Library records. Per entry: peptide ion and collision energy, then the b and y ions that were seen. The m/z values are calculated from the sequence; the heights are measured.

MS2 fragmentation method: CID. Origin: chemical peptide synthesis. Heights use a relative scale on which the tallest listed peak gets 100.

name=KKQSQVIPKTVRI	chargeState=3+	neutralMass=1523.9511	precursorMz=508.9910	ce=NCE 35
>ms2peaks
• 194.139 1 y3++
• 257.197 3 b2
• 288.203 1 y2
• 300.677 5 b5++
• 308.711 2 y5++
• 350.211 4 b6++
• 357.237 48 y6++
• 385.256 2 b3
• 387.271 3 y3
• 406.753 14 b7++
• 413.779 4 y7++
• 455.279 4 b8++
• 463.313 2 y8++
• 488.319 22 y4
• 519.327 1 b9++
• 527.343 1 y9++
• 569.851 2 b10++
• 570.859 8 y10++
• 600.346 8 b5
• 616.414 8 y5
• 619.385 1 b11++
• 634.888 25 y11++
• 697.436 4 b12++
• 698.935 100 y12++
• 699.415 100 b6
• 713.467 93 y6
• 812.499 19 b7
• 826.551 4 y7
• 909.552 1 b8
• 925.619 1 y8
• 1037.647 1 b9
• 1053.678 1 y9
• 1140.710 1 y10
• 1268.769 1 y11

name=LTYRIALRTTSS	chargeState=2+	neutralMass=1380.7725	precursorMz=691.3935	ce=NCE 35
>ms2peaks
• 193.082 1 y2
• 215.139 4 b2
• 294.130 2 y3
• 368.203 1 y7++
• 378.202 4 b3
• 395.177 4 y4
• 416.258 8 b7++
• 494.309 60 b8++
• 502.796 7 y9++
• 534.303 46 b4
• 544.832 13 b9++
• 551.278 33 y5
• 584.328 22 y10++
• 595.356 21 b10++
• 634.852 11 y11++
• 638.872 90 b11++
• 664.362 42 y6
• 718.425 28 b6
• 735.400 74 y7
• 831.509 44 b7
• 848.484 100 y8
• 987.610 20 b8
• 1004.585 1 y9
• 1088.657 1 b9
• 1189.705 1 b10
• 1276.737 1 b11

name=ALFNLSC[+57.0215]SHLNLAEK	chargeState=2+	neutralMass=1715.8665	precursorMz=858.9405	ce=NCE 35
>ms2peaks
• 276.155 4 y2
• 332.197 2 b3
• 347.193 20 y3
• 446.240 7 b4
• 456.251 3 y8++
• 460.277 12 y4
• 536.266 2 y9++
• 559.324 16 b5
• 574.320 39 y5
• 579.782 5 y10++
• 629.306 8 b11++
• 636.324 7 y11++
• 646.356 4 b6
• 685.848 5 b12++
• 687.404 23 y6
• 693.346 38 y12++
• 721.366 8 b13++
• 766.880 94 y13++
• 806.387 10 b7
• 823.422 12 y14++
• 824.462 37 y7
• 893.419 7 b8
• 911.495 24 y8
• 1030.477 14 b9
• 1071.525 37 y9
• 1143.562 29 b10
• 1158.557 100 y10
• 1257.604 19 b11
• 1271.641 20 y11
• 1370.688 19 b12
• 1385.684 11 y12
• 1441.726 18 b13
• 1532.753 3 y13
• 1570.768 14 b14

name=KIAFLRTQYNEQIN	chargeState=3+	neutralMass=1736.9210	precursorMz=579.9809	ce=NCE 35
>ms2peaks
• 242.186 1 b2
• 246.145 4 y2
• 287.192 1 b5++
• 313.223 1 b3
• 365.242 1 b6++
• 374.203 1 y3
• 415.766 1 b7++
• 460.292 1 b4
• 479.795 2 b8++
• 503.246 1 y4
• 561.327 3 b9++
• 583.283 1 y9++
• 617.289 1 y5
• 618.348 4 b10++
• 639.826 1 y10++
• 682.870 8 b11++
• 713.360 1 y11++
• 729.477 1 b6
• 746.899 81 b12++
• 748.878 2 y12++
• 780.352 1 y6
• 803.441 100 b13++
• 805.420 5 y13++
• 830.525 1 b7
• 908.411 1 y7
• 958.583 1 b8
• 1009.458 1 y8
• 1121.647 1 b9
• 1165.560 1 y9
• 1364.732 1 b11

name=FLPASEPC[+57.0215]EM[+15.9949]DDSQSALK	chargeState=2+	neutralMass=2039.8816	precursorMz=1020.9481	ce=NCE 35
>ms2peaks
• 331.234 1 y3
• 358.213 1 b3
• 418.266 1 y4
• 429.250 1 b4
• 516.282 1 b5
• 546.325 1 y5
• 570.248 1 y10++
• 633.357 2 y6
• 645.324 5 b6
• 650.263 1 y11++
• 698.790 3 y12++
• 742.377 1 b7
• 748.384 1 y7
• 763.311 1 y13++
• 806.827 1 y14++
• 842.345 1 y15++
• 863.411 1 y8
• 890.872 100 y16++
• 902.408 1 b8
• 947.414 1 y17++
• 1010.446 1 y9
• 1031.450 1 b9
• 1139.489 1 y10
• 1178.486 1 b10
• 1293.513 1 b11
• 1299.519 1 y11
• 1396.572 38 y12
• 1408.540 1 b12
• 1495.572 1 b13
• 1525.615 3 y13
• 1612.646 3 y14
• 1623.630 1 b14
• 1683.684 1 y15
• 1710.662 1 b15
• 1780.736 1 y16
• 1781.699 1 b16
• 1894.783 1 b17

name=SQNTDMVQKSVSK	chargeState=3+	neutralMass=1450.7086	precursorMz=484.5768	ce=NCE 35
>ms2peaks
• 147.113 1 y1
• 210.626 1 y4++
• 216.098 10 b2
• 234.145 1 y2
• 274.674 1 y5++
• 330.141 1 b3
• 333.213 1 y3
• 338.703 1 y6++
• 388.237 1 y7++
• 420.245 1 y4
• 431.188 1 b4
• 453.758 10 y8++
• 511.271 3 y9++
• 546.215 1 b5
• 548.340 1 y5
• 560.259 1 b10++
• 561.795 7 y10++
• 609.793 4 b11++
• 618.816 100 y11++
• 653.309 1 b12++
• 676.399 1 y6
• 677.256 1 b6
• 682.846 1 y12++
• 775.467 1 y7
• 776.324 1 b7
• 904.383 1 b8
• 906.508 1 y8
• 1021.535 1 y9
• 1119.510 1 b10
• 1122.582 1 y10
• 1218.578 1 b11

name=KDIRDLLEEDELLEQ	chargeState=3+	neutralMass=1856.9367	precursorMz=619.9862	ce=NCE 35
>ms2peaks
• 179.110 1 b3++
• 244.129 1 b2
• 257.161 1 b4++
• 276.119 12 y2
• 314.674 1 b5++
• 357.213 1 b3
• 371.216 2 b6++
• 389.203 5 y3
• 427.758 3 b7++
• 492.280 2 b8++
• 502.287 2 y4
• 513.314 1 b4
• 556.801 1 b9++
• 614.314 1 b10++
• 628.341 1 b5
• 631.330 1 y5
• 678.836 5 b11++
• 735.378 29 b12++
• 741.425 1 b6
• 746.357 1 y6
• 751.373 1 y12++
• 791.920 100 b13++
• 807.915 1 y13++
• 854.509 1 b7
• 856.441 86 b14++
• 865.428 1 y14++
• 875.399 1 y7
• 983.552 1 b8
• 1004.442 1 y8
• 1112.595 1 b9
• 1117.526 1 y9
• 1227.622 1 b10
• 1230.610 1 y10
• 1345.637 1 y11
• 1356.664 1 b11
• 1469.748 1 b12

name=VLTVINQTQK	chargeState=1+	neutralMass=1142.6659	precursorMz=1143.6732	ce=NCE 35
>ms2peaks
• 376.219 17 y3
• 413.276 11 b4
• 504.278 26 y4
• 526.360 16 b5
• 618.321 100 y5
• 640.403 13 b6
• 731.405 69 y6
• 768.461 29 b7
• 830.473 33 y7
• 869.509 23 b8
• 931.521 65 y8
• 997.568 13 b9
• 1044.605 7 y9

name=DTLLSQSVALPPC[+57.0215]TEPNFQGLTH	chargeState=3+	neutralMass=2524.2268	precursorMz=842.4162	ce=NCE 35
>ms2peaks
• 257.124 1 y2
• 278.148 1 y5++
• 330.166 1 b3
• 370.208 1 y3
• 427.230 1 y4
• 443.250 1 b4
• 457.230 1 y8++
• 530.282 1 b5
• 555.289 1 y5
• 658.341 1 b6
• 700.817 1 y12++
• 702.357 1 y6
• 745.373 1 b7
• 749.343 100 y13++
• 805.885 8 y14++
• 816.400 1 y7
• 844.441 1 b8
• 913.453 3 y8
• 915.478 3 b9
• 934.454 2 y17++
• 998.483 1 y18++
• 1028.562 19 b10
• 1042.495 2 y9
• 1098.541 1 y20++
• 1125.615 1 b11
• 1143.543 1 y10
• 1205.607 1 y22++
• 1222.668 1 b12
• 1303.574 1 y11
• 1382.698 1 b13
• 1400.626 1 y12
• 1483.746 1 b14
• 1497.679 1 y13
• 1612.789 1 b15